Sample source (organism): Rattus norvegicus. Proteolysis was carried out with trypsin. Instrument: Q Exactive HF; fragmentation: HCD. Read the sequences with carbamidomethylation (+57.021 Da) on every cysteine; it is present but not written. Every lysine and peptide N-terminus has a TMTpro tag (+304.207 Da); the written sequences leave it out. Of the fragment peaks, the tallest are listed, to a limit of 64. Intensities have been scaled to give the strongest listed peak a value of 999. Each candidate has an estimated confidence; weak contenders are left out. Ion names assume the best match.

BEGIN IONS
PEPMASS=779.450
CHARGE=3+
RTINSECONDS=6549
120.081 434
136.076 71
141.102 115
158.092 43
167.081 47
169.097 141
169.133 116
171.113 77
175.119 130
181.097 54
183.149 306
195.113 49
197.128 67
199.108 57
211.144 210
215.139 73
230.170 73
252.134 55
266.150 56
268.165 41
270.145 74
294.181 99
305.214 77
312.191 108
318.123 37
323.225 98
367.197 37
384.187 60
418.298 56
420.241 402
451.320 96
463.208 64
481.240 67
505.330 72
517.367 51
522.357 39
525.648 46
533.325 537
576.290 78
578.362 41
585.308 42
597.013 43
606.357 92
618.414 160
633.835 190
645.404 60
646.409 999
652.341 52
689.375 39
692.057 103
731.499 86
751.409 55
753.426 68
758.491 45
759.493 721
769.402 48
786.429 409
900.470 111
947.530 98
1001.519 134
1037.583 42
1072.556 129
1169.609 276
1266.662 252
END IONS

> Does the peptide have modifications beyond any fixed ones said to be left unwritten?
None to report.

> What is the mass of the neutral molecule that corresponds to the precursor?
2335.328 Da, where the mass equals 3 times (m/z − 1.00728).

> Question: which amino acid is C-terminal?
It is arginine (R).

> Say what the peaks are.
175.119 (y1 +R), 463.208 (y3 +QC), 576.290 (y4 +L), 689.375 (y5 +L), 786.429 (y6 +P), 900.470 (y7 +N), 1001.519 (y8 +T), 1072.556 (y9 +A), 1169.609 (y10 +P), 585.308 (y10++), 1266.662 (y11 +P), 633.835 (y11++), 420.241 (b1 +D), 533.325 (b2 +L), 646.409 (b3 +L), 759.493 (b4 +L), 158.092 (y1-NH3), 318.123 (y2-NH3), 769.402 (y6-NH3), 505.330 (a2), 618.414 (a3), 731.499 (a4), 141.102 (int PA-CO), 169.097 (int PA), 171.113 (int TP-CO), 181.097 (int TP-H2O), 183.149 (int LP-CO), 195.113 (int PP), 197.128 (int IT-H2O), 199.108 (int TP), 211.144 (int LP), 215.139 (int IT), 252.134 (int PAT-H2O), 266.150 (int PPA), 270.145 (int PAT), 294.181 (int PIT-H2O), 312.191 (int PIT), 367.197 (int TPPA), 384.187 (int PATN), 481.240 (int PPATN), 305.214 (tag ion)

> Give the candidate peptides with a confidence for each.
DLLLPITPPATNPLLQCR (prob. 99%)

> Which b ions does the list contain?
b1, b2, b3 and b4.